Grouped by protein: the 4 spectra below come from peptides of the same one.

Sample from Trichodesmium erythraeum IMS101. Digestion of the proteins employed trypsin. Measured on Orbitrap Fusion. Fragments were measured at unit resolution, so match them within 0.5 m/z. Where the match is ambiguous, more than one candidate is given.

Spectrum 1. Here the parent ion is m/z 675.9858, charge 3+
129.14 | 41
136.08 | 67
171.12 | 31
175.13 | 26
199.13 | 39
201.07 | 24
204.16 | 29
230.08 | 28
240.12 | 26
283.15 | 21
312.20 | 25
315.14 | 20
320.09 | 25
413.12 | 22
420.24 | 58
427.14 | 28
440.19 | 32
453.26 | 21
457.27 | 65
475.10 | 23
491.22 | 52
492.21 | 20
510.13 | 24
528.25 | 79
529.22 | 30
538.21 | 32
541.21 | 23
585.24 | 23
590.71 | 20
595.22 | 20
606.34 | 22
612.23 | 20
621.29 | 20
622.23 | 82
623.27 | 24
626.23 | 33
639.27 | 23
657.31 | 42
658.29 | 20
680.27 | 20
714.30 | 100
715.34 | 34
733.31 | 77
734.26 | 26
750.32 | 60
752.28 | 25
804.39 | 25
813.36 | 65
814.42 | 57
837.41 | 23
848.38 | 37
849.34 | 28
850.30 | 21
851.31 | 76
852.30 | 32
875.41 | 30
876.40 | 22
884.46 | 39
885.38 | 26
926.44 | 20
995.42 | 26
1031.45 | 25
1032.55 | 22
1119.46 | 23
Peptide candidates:
* TPTLDEFGSNLTQMASEGK (99%)
Assigned peaks:
129.14 | 41 "y_1-H2O"
136.08 | 67 "n/a"
171.12 | 31 "a_2"
175.13 | 26 "n/a"
199.13 | 39 "b_2"
201.07 | 24 "n/a"
204.16 | 29 "y_2"
230.08 | 28 "n/a"
240.12 | 26 "n/a"
283.15 | 21 "n/a"
312.20 | 25 "n/a"
315.14 | 20 "y_3-H2O"
320.09 | 25 "n/a"
413.12 | 22 "b_4"
420.24 | 58 "y_4"
427.14 | 28 "n/a"
440.19 | 32 "n/a"
453.26 | 21 "n/a"
457.27 | 65 "n/a"
475.10 | 23 "n/a"
491.22 | 52 "y_5"
492.21 | 20 "y_5 iso1"
510.13 | 24 "n/a"
528.25 | 79 "b_5"
529.22 | 30 "b_5 iso1"
538.21 | 32 "n/a"
541.21 | 23 "n/a"
585.24 | 23 "n/a"
590.71 | 20 "n/a"
595.22 | 20 "n/a"
606.34 | 22 "n/a"
612.23 | 20 "y_12 2+"
621.29 | 20 "n/a"
622.23 | 82 "y_6"
623.27 | 24 "y_6 iso1"
626.23 | 33 "n/a"
639.27 | 23 "b_6-H2O or b_12 2+"
657.31 | 42 "b_6"
658.29 | 20 "b_6 iso1"
680.27 | 20 "n/a"
714.30 | 100 "n/a"
715.34 | 34 "n/a"
733.31 | 77 "y_7-NH3"
734.26 | 26 "y_7-NH3 iso1"
750.32 | 60 "y_7"
752.28 | 25 "n/a"
804.39 | 25 "b_7"
813.36 | 65 "n/a"
814.42 | 57 "n/a"
837.41 | 23 "n/a"
848.38 | 37 "n/a"
849.34 | 28 "n/a"
850.30 | 21 "n/a"
851.31 | 76 "y_8"
852.30 | 32 "y_8 iso1"
875.41 | 30 "n/a"
876.40 | 22 "n/a"
884.46 | 39 "n/a"
885.38 | 26 "n/a"
926.44 | 20 "n/a"
995.42 | 26 "n/a"
1031.45 | 25 "n/a"
1032.55 | 22 "n/a"
1119.46 | 23 "n/a"

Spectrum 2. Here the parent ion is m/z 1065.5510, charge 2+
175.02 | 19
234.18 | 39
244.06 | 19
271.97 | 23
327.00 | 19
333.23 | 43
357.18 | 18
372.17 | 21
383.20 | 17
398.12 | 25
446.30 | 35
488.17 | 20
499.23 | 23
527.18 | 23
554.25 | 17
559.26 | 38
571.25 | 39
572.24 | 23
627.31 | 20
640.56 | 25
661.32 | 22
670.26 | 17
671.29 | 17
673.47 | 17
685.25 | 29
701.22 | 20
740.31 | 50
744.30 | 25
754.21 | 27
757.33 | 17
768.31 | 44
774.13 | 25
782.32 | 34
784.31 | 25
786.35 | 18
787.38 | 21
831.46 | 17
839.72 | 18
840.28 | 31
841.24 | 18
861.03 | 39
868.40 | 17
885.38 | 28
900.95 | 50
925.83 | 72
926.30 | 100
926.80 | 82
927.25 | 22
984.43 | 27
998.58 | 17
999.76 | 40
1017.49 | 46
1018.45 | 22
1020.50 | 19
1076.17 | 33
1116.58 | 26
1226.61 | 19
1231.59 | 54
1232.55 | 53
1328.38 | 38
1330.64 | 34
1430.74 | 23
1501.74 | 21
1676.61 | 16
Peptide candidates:
* INEGDTAVVDVGESGQIIVSK (99%)
Assigned peaks:
175.02 | 19 "n/a"
234.18 | 39 "y_2"
244.06 | 19 "n/a"
271.97 | 23 "n/a"
327.00 | 19 "n/a"
333.23 | 43 "y_3"
357.18 | 18 "b_3"
372.17 | 21 "n/a"
383.20 | 17 "n/a"
398.12 | 25 "n/a"
446.30 | 35 "y_4"
488.17 | 20 "n/a"
499.23 | 23 "n/a"
527.18 | 23 "n/a"
554.25 | 17 "n/a"
559.26 | 38 "y_5"
571.25 | 39 "n/a"
572.24 | 23 "n/a"
627.31 | 20 "n/a"
640.56 | 25 "n/a"
661.32 | 22 "n/a"
670.26 | 17 "y_6-NH3"
671.29 | 17 "n/a"
673.47 | 17 "n/a"
685.25 | 29 "n/a"
701.22 | 20 "b_7"
740.31 | 50 "n/a"
744.30 | 25 "y_7"
754.21 | 27 "n/a"
757.33 | 17 "n/a"
768.31 | 44 "n/a"
774.13 | 25 "n/a"
782.32 | 34 "b_8-H2O"
784.31 | 25 "n/a"
786.35 | 18 "n/a"
787.38 | 21 "n/a"
831.46 | 17 "y_8"
839.72 | 18 "n/a"
840.28 | 31 "n/a"
841.24 | 18 "n/a"
861.03 | 39 "n/a"
868.40 | 17 "n/a"
885.38 | 28 "n/a"
900.95 | 50 "n/a"
925.83 | 72 "n/a"
926.30 | 100 "n/a"
926.80 | 82 "n/a"
927.25 | 22 "n/a"
984.43 | 27 "n/a"
998.58 | 17 "n/a"
999.76 | 40 "n/a"
1017.49 | 46 "y_10"
1018.45 | 22 "y_10 iso1"
1020.50 | 19 "n/a"
1076.17 | 33 "n/a"
1116.58 | 26 "y_11"
1226.61 | 19 "n/a"
1231.59 | 54 "y_12"
1232.55 | 53 "y_12 iso1"
1328.38 | 38 "n/a"
1330.64 | 34 "y_13"
1430.74 | 23 "n/a"
1501.74 | 21 "n/a"
1676.61 | 16 "n/a"

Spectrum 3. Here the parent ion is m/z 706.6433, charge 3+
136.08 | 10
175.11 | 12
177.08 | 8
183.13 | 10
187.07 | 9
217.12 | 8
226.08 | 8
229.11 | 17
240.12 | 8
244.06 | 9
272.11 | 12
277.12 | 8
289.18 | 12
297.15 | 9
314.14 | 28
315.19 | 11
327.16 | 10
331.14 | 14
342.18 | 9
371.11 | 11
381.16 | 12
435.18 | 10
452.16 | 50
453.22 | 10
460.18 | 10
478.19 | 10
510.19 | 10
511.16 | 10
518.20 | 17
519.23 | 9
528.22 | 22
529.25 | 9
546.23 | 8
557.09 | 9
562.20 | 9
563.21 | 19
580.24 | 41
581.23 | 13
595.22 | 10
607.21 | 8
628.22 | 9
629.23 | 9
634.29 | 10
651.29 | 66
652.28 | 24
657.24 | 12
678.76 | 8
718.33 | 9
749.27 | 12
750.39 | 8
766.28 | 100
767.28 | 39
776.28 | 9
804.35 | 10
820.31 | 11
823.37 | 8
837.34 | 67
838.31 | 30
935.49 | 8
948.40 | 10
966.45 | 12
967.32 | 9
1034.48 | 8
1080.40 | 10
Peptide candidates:
* GGGGLGFEFSENEADAQYNR (99%)
Assigned peaks:
136.08 | 10 "Imm-Y"
175.11 | 12 "y_1"
177.08 | 8 "n/a"
183.13 | 10 "n/a"
187.07 | 9 "n/a"
217.12 | 8 "n/a"
226.08 | 8 "n/a"
229.11 | 17 "b_4"
240.12 | 8 "n/a"
244.06 | 9 "n/a"
272.11 | 12 "y_2-NH3"
277.12 | 8 "n/a"
289.18 | 12 "y_2"
297.15 | 9 "n/a"
314.14 | 28 "a_5"
315.19 | 11 "n/a"
327.16 | 10 "n/a"
331.14 | 14 "n/a"
342.18 | 9 "b_5"
371.11 | 11 "n/a"
381.16 | 12 "b_6-H2O"
435.18 | 10 "y_3-NH3"
452.16 | 50 "y_3"
453.22 | 10 "y_3 iso1"
460.18 | 10 "n/a"
478.19 | 10 "n/a"
510.19 | 10 "n/a"
511.16 | 10 "n/a"
518.20 | 17 "n/a"
519.23 | 9 "n/a"
528.22 | 22 "b_7-H2O"
529.25 | 9 "b_7-H2O iso1"
546.23 | 8 "b_7"
557.09 | 9 "n/a"
562.20 | 9 "n/a"
563.21 | 19 "y_4-NH3"
580.24 | 41 "y_4"
581.23 | 13 "y_4 iso1"
595.22 | 10 "n/a"
607.21 | 8 "n/a"
628.22 | 9 "n/a"
629.23 | 9 "n/a"
634.29 | 10 "y_5-NH3"
651.29 | 66 "y_5"
652.28 | 24 "y_5 iso1"
657.24 | 12 "b_8-H2O"
678.76 | 8 "n/a"
718.33 | 9 "n/a"
749.27 | 12 "y_6-NH3"
750.39 | 8 "n/a"
766.28 | 100 "y_6"
767.28 | 39 "y_6 iso1"
776.28 | 9 "n/a"
804.35 | 10 "b_9-H2O"
820.31 | 11 "y_7-NH3"
823.37 | 8 "n/a"
837.34 | 67 "y_7"
838.31 | 30 "y_7 iso1"
935.49 | 8 "n/a"
948.40 | 10 "y_8-H2O"
966.45 | 12 "y_8"
967.32 | 9 "y_8 iso1"
1034.48 | 8 "n/a"
1080.40 | 10 "y_9"

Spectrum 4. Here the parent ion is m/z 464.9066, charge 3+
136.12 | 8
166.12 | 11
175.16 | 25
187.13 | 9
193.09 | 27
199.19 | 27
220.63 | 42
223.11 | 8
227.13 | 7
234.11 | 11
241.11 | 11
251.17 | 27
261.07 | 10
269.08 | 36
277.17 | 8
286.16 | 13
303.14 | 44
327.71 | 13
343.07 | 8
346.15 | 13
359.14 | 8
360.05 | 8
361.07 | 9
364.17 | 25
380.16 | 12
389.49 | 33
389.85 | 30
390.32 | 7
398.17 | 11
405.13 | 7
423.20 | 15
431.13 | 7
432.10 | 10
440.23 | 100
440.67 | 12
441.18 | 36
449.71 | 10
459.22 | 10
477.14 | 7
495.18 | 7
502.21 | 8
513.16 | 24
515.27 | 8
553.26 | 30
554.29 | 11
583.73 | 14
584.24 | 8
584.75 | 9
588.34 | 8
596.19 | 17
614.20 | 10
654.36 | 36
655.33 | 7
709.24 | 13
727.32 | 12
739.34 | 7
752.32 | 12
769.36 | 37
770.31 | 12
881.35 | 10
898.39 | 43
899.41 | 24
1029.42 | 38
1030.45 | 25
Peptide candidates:
* LLHMEDTLHQR (99%)
Assigned peaks:
136.12 | 8 "n/a"
166.12 | 11 "n/a"
175.16 | 25 "y_1"
187.13 | 9 "n/a"
193.09 | 27 "n/a"
199.19 | 27 "a_2"
220.63 | 42 "y_3 2+"
223.11 | 8 "n/a"
227.13 | 7 "b_2"
234.11 | 11 "n/a"
241.11 | 11 "n/a"
251.17 | 27 "n/a"
261.07 | 10 "n/a"
269.08 | 36 "n/a"
277.17 | 8 "y_4 2+"
286.16 | 13 "y_2-NH3"
303.14 | 44 "y_2"
327.71 | 13 "y_5 2+"
343.07 | 8 "n/a"
346.15 | 13 "b_3-H2O"
359.14 | 8 "n/a"
360.05 | 8 "n/a"
361.07 | 9 "n/a"
364.17 | 25 "b_3"
380.16 | 12 "n/a"
389.49 | 33 "y_9 3+"
389.85 | 30 "n/a"
390.32 | 7 "n/a"
398.17 | 11 "n/a"
405.13 | 7 "n/a"
423.20 | 15 "y_3-NH3"
431.13 | 7 "n/a"
432.10 | 10 "n/a"
440.23 | 100 "y_3"
440.67 | 12 "y_7-H2O 2+"
441.18 | 36 "n/a"
449.71 | 10 "y_7 2+"
459.22 | 10 "precursor-H2O 3+"
477.14 | 7 "n/a"
495.18 | 7 "b_4"
502.21 | 8 "n/a"
513.16 | 24 "n/a"
515.27 | 8 "y_8 2+"
553.26 | 30 "y_4"
554.29 | 11 "y_4 iso1"
583.73 | 14 "y_9 2+"
584.24 | 8 "n/a"
584.75 | 9 "n/a"
588.34 | 8 "n/a"
596.19 | 17 "n/a"
614.20 | 10 "n/a"
654.36 | 36 "y_5"
655.33 | 7 "y_5 iso1"
709.24 | 13 "n/a"
727.32 | 12 "n/a"
739.34 | 7 "b_6"
752.32 | 12 "y_6-NH3"
769.36 | 37 "y_6"
770.31 | 12 "y_6 iso1"
881.35 | 10 "y_7-NH3"
898.39 | 43 "y_7"
899.41 | 24 "y_7 iso1"
1029.42 | 38 "y_8"
1030.45 | 25 "y_8 iso1"

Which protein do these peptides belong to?
ATPase AAA-2 (Tery_2437, Q112C2).

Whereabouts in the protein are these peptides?
TPTLDEFGSNLTQMASEGK (159-177), LLHMEDTLHQR (500-510), GGGGLGFEFSENEADAQYNR (669-688), INEGDTAVVDVGESGQIIVSK (790-810).

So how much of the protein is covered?
71 of 825 residues covered (9%).